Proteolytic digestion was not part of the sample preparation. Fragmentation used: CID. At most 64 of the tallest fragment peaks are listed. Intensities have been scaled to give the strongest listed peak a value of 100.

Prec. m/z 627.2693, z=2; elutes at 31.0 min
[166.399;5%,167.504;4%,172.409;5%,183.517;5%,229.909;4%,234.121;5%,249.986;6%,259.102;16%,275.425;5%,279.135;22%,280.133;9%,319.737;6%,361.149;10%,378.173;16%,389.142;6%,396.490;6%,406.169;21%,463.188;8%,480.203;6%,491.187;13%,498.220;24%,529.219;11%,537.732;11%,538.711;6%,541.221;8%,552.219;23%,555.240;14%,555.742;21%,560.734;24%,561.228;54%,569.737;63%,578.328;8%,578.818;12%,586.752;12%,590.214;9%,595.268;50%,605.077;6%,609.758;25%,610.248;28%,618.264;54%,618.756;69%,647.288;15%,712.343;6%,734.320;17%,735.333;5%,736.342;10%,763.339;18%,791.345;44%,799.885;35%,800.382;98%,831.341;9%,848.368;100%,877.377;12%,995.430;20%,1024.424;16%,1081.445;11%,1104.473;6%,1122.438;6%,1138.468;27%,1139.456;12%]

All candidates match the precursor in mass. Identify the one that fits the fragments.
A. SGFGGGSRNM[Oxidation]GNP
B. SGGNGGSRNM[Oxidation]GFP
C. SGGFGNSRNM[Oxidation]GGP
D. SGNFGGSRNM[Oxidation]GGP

The answer is D. Compare the matched b and y ions: 8 for A, 3 for B, 13 for C and 18 for D.

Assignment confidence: 99%
Assignments:
* 259.102 = b3
* 378.173 = a4
* 389.142 = b4-NH3
* 406.169 = b4
* 463.188 = b5
* 491.187 = y5
* 498.220 = y10²⁺
* 541.221 = b11²⁺
* 555.240 = y11²⁺
* 560.734 = b12-H2O²⁺
* 561.228 = b12-NH3²⁺
* 569.737 = b12²⁺
* 590.214 = b7-NH3
* 595.268 = parent-CH4SO²⁺
* 618.264 = parent-H2O²⁺
* 618.756 = parent-NH3²⁺
* 647.288 = y6
* 734.320 = y7
* 763.339 = b8
* 791.345 = y8
* 831.341 = y9-NH3
* 848.368 = y9
* 877.377 = b9
* 995.430 = y10
* 1024.424 = b10
* 1081.445 = b11
* 1138.468 = b12